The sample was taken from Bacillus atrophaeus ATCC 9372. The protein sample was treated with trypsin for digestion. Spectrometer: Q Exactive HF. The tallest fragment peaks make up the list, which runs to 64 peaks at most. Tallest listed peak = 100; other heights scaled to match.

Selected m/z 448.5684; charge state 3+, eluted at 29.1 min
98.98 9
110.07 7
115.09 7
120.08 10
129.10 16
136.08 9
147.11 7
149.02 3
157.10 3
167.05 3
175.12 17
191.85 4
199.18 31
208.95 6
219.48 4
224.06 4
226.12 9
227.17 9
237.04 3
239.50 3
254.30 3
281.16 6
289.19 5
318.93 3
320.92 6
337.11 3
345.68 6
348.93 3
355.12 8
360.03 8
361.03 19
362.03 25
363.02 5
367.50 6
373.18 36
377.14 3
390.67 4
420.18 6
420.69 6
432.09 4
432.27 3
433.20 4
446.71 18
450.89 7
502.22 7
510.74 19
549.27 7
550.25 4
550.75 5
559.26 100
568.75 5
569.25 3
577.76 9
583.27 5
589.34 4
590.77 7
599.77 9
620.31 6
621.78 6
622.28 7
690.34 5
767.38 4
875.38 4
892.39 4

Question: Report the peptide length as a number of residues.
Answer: 11 amino acid residues.

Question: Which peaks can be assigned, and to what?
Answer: 175.12 [y_1], 432.27 [y_3], 281.16 [y_4^2], 690.34 [y_5], 345.68 [y_5^2], 446.71 [y_7^2], 510.74 [y_8^2], 559.26 [y_9^2], 373.18 [y_9^3], 227.17 [b_2], 875.38 [y_7-NH3], 502.22 [y_8-NH3^2], 550.25 [y_9-H2O^2], 550.75 [y_9-NH3^2], 199.18 [a_2], 226.12 [internal-PQ]

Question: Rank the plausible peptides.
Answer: LLPQSDEERTR, high
Looks chimeric with: HKSPEFAMEAAK (3+, m/z 449.22): 147.11 [y_1], 289.19 [y_3], 549.27 [y_5], 620.31 [y_6], 767.38 [y_7]